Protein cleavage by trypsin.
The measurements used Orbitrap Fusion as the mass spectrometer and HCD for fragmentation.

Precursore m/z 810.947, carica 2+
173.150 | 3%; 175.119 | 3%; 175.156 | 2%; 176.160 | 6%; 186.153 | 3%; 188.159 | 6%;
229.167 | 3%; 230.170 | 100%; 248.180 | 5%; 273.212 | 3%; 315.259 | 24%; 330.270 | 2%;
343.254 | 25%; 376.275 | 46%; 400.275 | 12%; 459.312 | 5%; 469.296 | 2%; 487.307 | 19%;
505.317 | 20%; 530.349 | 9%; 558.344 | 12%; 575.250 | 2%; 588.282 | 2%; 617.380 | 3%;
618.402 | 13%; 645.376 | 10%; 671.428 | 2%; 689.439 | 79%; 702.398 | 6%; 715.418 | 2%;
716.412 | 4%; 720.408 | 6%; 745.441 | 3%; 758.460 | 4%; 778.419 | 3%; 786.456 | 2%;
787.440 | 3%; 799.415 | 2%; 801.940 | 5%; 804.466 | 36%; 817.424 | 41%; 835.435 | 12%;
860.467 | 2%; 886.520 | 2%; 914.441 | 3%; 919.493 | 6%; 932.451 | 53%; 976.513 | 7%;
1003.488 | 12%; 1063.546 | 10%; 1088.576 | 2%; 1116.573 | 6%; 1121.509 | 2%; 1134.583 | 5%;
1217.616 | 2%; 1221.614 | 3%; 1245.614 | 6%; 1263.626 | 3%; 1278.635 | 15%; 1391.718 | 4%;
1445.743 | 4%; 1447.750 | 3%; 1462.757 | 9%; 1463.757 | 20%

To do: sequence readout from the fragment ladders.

Precursor m/z 810.947 at 2+ works out to 1619.879 Da neutral mass.

y ladder as read from the C-terminus, with water plus a proton (19.018) as the base:
y1 376.275: +357.257 = K(+229.16)
y2 505.317: +129.042 = E
y3 618.402: +113.085 = L/I
y4 689.439: +71.037 = A
y5 804.466: +115.027 = D
y6 919.493: +115.027 = D
y7 976.513: +57.020 = G
y8 1063.546: +87.033 = S
y9 1134.583: +71.037 = A
y10 1221.614: +87.031 = S
y11 1278.635: +57.021 = G
Final y -> MH+: 342.25 = L/I with the terminal +229.16

Stepping through the b ions from the N-terminus, beginning from a proton (1.007):
b1 343.254: +342.247 = L/I with the terminal +229.16
b2 400.275: +57.021 = G
b3 487.307: +87.032 = S
b4 558.344: +71.037 = A
b5 645.376: +87.032 = S
b6 702.398: +57.022 = G
b7 817.424: +115.026 = D
b8 932.451: +115.027 = D
b9 1003.488: +71.037 = A
b10 1116.573: +113.085 = L/I
b11 1245.614: +129.041 = E
Delta (MH+ - H2O - last b): 357.26 = K(+229.16)

Record: peptide (tmt)-IGSASGDDALEK(tmt), matched; mass 1619.877 Da, calculated. The ladders do not distinguish L from I.

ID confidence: 0.99
Marked peaks: 230.170 tag ion | 315.259 a1 | 343.254 b1 | 376.275 y1 | 400.275 b2 | 459.312 a3 | 469.296 b3-H2O | 487.307 b3 | 505.317 y2 | 530.349 a4 | 558.344 b4 | 617.380 a5 | 618.402 y3 | 645.376 b5 | 671.428 y4-H2O | 689.439 y4 | 702.398 b6 | 786.456 y5-H2O | 787.440 y5-NH3 | 799.415 b7-H2O | 801.940 precursor-H2O++ | 804.466 y5 | 817.424 b7 | 914.441 b8-H2O | 919.493 y6 | 932.451 b8 | 976.513 y7 | 1003.488 b9 | 1063.546 y8 | 1088.576 a10 | 1116.573 b10 | 1134.583 y9 | 1217.616 a11 | 1221.614 y10 | 1245.614 b11 | 1278.635 y11